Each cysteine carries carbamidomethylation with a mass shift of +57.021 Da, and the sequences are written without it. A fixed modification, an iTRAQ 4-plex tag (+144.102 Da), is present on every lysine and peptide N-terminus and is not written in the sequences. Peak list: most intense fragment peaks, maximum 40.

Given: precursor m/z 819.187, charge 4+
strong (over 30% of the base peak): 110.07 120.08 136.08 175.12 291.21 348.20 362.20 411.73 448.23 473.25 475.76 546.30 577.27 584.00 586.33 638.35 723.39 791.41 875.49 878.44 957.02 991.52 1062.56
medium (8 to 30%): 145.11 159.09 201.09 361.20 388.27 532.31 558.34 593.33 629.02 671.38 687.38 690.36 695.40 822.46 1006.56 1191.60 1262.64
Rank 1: AEQLHVQLADKDLYVAEALSTLESWR 0.99
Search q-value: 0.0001
Protein match: Outer dense fiber protein 2 (Odf2, A3KGV1)
Position in protein: 420-445
Measured neutral mass: 3272.719 Da
Cleavage: one end was not made by the enzyme
Order taken from the database: A1-Q3, A9-D12
Assigned peaks:
* 175.12 = y1
* 361.20 = y2
* 448.23 = y3
* 577.27 = y4
* 690.36 = y5
* 791.41 = y6
* 878.44 = y7
* 991.52 = y8
* 1062.56 = y9
* 1191.60 = y10
* 1262.64 = y11
* 473.25 = b3
* 586.33 = b4
* 723.39 = b5
* 362.20 = b5++
* 822.46 = b6
* 411.73 = b6++
* 475.76 = b7++
* 532.31 = b8++
* 546.30 = b12+++
* 875.49 = b13++
* 584.00 = b13+++
* 957.02 = b14++
* 638.35 = b14+++
* 1006.56 = b15++
* 671.38 = b15+++
* 558.34 = a4
* 695.40 = a5
* 201.09 = int AE
* 110.07 = H immonium
* 136.08 = Y immonium
* 159.09 = W immonium
* 145.11 = whole tag

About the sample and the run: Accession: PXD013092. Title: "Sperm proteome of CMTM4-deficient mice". Sample organism: Mus musculus. Conditions of this sample: material: sperm; itraq mix: Cmtm4 knockout and wild type. Proteolysis: trypsin. The instrument in this experiment was Q Exactive.